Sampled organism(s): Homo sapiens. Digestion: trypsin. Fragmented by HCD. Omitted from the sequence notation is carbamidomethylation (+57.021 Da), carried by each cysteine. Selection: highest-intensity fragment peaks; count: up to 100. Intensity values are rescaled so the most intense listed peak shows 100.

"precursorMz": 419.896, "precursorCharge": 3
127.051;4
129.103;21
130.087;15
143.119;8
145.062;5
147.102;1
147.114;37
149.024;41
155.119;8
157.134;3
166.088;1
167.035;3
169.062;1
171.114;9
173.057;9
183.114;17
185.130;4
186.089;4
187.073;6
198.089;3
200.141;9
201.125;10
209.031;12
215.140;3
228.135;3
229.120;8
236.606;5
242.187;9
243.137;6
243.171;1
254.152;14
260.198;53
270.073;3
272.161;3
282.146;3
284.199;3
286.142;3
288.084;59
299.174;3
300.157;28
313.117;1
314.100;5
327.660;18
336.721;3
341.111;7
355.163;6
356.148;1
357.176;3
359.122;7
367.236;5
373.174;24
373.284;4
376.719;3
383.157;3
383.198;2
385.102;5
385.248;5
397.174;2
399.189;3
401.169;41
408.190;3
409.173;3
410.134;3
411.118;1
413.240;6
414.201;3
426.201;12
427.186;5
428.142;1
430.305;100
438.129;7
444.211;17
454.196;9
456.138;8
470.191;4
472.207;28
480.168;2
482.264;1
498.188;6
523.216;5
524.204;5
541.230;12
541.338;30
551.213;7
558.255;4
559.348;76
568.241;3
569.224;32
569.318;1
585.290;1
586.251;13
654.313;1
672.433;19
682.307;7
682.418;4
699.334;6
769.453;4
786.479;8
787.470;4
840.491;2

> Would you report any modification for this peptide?
Yes, deamidation on N1.

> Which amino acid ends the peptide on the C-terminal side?
K (lysine).

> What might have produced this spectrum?
N[+0.9840]GDLANIEGILK [99%]

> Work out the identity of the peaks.
147.114 is y1; 260.198 is y2; 373.284 is y3; 430.305 is y4; 559.348 is y5; 672.433 is y6; 336.721 is y6²⁺; 786.479 is y7; 173.057 is b2; 288.084 is b3; 401.169 is b4; 472.207 is b5; 586.251 is b6; 699.334 is b7; 129.103 is y1-H2O; 130.087 is y1-NH3; 242.187 is y2-H2O; 243.171 is y2-NH3; 541.338 is y5-H2O; 769.453 is y7-NH3; 840.491 is y8-NH3; 270.073 is b3-H2O; 383.157 is b4-H2O; 454.196 is b5-H2O; 568.241 is b6-H2O; 569.224 is b6-NH3; 682.307 is b7-NH3; 145.062 is a2; 373.174 is a4; 444.211 is a5; 558.255 is a6; 143.119 is internal GI-CO; 157.134 is internal LA-CO; 169.062 is internal EG-H2O; 171.114 is internal GI; 185.130 is internal LA; 186.089 is internal AN; 187.073 is internal EG; 200.141 is internal NI-CO; 201.125 is internal DL-CO; 215.140 is internal IE-CO; 228.135 is internal NI; 229.120 is internal DL; 243.137 is internal IE; 284.199 is internal GIL; 286.142 is internal GDL; 299.174 is internal LAN; 300.157 is internal DLA; 357.176 is internal NIE; 413.240 is internal IEGI; 414.201 is internal DLAN